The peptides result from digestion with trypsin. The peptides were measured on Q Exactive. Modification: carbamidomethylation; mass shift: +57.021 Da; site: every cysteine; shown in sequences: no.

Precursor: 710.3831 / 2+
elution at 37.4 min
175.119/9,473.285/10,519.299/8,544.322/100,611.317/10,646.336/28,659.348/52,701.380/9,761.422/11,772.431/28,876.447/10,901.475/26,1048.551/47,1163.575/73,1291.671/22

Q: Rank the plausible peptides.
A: KKDFELN[Deamidated]ALNAR
Reliability: 99%

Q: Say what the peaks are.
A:
175.119	y1
473.285	y4
519.299	b4
544.322	y5
646.336	y11++
659.348	y6
701.380	precursor-H2O++
761.422	b6
772.431	y7
876.447	b7
901.475	y8
1048.551	y9
1163.575	y10
1291.671	y11

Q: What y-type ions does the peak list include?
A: y1, y4, y5, y6, y7, y8, y9, y10 and y11.

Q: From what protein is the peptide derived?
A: Myosin-7 (Myh7, Q91Z83), residues 1082 to 1093.